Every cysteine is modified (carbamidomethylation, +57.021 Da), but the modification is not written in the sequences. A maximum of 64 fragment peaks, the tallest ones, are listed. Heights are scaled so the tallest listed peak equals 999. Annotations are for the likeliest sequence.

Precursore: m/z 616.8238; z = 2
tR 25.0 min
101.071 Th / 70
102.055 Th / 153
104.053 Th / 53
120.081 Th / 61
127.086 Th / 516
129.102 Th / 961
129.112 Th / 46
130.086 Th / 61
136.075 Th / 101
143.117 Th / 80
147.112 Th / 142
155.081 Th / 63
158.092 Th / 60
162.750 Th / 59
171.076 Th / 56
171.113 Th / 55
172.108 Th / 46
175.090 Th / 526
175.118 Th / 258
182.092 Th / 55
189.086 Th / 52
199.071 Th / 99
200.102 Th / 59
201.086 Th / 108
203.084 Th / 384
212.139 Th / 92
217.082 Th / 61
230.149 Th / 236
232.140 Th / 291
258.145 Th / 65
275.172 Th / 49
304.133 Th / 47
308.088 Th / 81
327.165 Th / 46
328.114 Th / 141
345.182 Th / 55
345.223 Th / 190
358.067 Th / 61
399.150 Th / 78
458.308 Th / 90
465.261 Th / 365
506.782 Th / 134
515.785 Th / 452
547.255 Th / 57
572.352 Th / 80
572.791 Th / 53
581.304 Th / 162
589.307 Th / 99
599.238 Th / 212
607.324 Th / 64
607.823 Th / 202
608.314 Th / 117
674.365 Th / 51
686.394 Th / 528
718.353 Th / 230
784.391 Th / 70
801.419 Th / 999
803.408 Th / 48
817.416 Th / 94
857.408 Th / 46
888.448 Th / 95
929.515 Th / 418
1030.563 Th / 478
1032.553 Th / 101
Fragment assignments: y1 = 175.118, y2 = 232.140, y3 = 345.223, y4 = 458.308, y5 = 572.352, y6 = 686.394, y7 = 801.419, y8 = 929.515, y8++ = 465.261, y9 = 1030.563, y9++ = 515.785, y10++ = 581.304, b2 = 203.084, b3 = 304.133, b5 = 547.255, y1-NH3 = 158.092, y7-NH3 = 784.391, y9-H2O++ = 506.782, y10-NH3++ = 572.791, a2 = 175.090, precursor-H2O++ = 607.823, precursor-NH3++ = 608.314, int. LG-CO = 143.117, int. LG = 171.113, int. TK-H2O = 212.139, int. TK = 230.149, imm M = 104.053, imm R = 129.112
Match: AMTKDNNLLGR
P(correct): 99%
Mods: none; Chemical formula: C50H89N17O17S; Monoisotopic mass: 1231.6343 Da; Matched intensity: 60%; Bonds covered: 10 of 10; Neutral mass: 1231.633 Da

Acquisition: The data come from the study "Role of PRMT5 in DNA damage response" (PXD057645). The sample originates from Homo sapiens. Sample details: treatment: untreated. The protease used was trypsin. Data were collected with HCD fragmentation on Orbitrap Exploris 240.